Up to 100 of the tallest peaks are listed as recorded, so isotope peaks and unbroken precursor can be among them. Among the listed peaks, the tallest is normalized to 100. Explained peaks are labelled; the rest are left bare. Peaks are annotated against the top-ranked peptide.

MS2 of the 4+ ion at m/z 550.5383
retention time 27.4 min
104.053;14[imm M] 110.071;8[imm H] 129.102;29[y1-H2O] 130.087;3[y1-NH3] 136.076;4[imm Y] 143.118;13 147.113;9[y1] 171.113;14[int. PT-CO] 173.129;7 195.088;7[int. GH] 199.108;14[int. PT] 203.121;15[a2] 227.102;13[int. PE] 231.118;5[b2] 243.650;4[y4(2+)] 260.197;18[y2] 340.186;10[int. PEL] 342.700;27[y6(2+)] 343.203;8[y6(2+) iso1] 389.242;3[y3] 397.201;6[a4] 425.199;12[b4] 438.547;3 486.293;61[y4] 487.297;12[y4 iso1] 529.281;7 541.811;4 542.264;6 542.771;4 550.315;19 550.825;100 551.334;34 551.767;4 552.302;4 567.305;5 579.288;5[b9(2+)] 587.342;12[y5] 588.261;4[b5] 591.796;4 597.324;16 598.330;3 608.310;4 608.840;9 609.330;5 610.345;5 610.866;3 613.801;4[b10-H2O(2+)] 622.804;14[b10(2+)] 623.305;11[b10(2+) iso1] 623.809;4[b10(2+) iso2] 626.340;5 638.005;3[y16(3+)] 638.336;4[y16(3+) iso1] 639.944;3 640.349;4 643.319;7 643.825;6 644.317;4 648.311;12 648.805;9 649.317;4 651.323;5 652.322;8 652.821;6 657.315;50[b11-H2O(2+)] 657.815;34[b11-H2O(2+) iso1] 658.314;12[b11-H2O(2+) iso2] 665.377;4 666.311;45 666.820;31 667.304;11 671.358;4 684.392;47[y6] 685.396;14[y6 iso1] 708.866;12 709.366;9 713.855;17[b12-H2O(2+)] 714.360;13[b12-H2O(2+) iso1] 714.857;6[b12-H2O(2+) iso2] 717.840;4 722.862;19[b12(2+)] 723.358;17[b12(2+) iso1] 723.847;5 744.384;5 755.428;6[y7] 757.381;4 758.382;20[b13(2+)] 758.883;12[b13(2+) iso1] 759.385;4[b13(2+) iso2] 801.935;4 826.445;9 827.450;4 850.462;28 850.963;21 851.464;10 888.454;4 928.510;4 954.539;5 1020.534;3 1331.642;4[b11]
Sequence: MVGHYWLRNSSLAPTPELK
ID confidence: very likely, 90%
Close rivals: none in contention
Calculated mass: 2198.1306 Da | Protein: Glucose-6-phosphate isomerase (pgi, B2UNS2) | Residues: 63-81

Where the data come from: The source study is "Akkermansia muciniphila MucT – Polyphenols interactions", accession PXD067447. The sample is from Akkermansia muciniphila ATCC BAA-835. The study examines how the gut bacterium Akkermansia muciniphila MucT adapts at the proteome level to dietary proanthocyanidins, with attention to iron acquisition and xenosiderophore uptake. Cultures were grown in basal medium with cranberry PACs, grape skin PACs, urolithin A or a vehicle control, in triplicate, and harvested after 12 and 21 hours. Recorded for this sample: strain: MucT (ATCC BAA-835); material: cells; medium: basal medium; treatment: vehicle control; time: 21 h. Protein digestion was performed with trypsin. Acquisition details: instrument Orbitrap Exploris 480, fragmentation HCD.